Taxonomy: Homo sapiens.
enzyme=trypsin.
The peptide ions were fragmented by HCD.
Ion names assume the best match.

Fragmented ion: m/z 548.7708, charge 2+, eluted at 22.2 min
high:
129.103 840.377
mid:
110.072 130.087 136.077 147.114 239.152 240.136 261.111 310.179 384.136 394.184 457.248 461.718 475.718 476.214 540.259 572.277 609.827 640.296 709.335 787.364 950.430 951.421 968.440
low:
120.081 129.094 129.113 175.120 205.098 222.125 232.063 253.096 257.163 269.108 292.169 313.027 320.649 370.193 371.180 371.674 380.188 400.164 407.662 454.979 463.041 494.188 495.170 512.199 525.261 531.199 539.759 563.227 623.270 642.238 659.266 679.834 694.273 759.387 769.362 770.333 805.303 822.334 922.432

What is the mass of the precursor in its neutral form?
1095.527 Da, calculated as (m/z − 1.00728) × 2.

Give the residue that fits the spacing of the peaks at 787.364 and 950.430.
The gap is 163.066, which matches tyrosine (Y), residue mass 163.063.

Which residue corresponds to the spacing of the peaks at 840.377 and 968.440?
Observed difference: 128.063. Matching residue: glutamine (Q). Residue mass: 128.059.

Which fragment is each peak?
- 147.114: y1 +K
- 310.179: y2 +Y
- 457.248: y3 +F
- 572.277: y4 +D
- 709.335: y5 +H
- 840.377: y6 +M
- 968.440: y7 +Q
- 257.163: b2 +KQ
- 525.261: b4 +MH
- 640.296: b5 +D
- 320.649: b5++
- 787.364: b6 +F
- 394.184: b6++
- 950.430: b7 +Y
- 475.718: b7++
- 129.103: y1-H2O
- 130.087: y1-NH3
- 292.169: y2-H2O
- 951.421: y7-NH3
- 476.214: y7-NH3++
- 239.152: b2-H2O
- 240.136: b2-NH3
- 370.193: b3-H2O
- 371.180: b3-NH3
- 623.270: b5-NH3
- 769.362: b6-H2O
- 770.333: b6-NH3
- 922.432: a7
- 539.759: prec-H2O++
- 540.259: prec-NH3++
- 253.096: int. HD
- 269.108: int. MH
- 384.136: int. MHD
- 400.164: int. HDF
- 512.199: int. QMHD
- 563.227: int. HDFY
- 110.072: immonium H
- 120.081: immonium F
- 136.077: immonium Y

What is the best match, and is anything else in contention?
KQMHDFYK
Certainty: 99%

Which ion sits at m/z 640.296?
The m/z 640.296 peak is b5, meaning the first 5 residues (KQMHD), charge 1+.

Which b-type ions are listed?
b2, b4, b5, b6 and b7.

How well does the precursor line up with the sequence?
Referenced to the computed m/z of 548.7659, the error is +9.0 ppm.

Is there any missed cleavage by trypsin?
Cleavage was missed after K1, for a total of 1.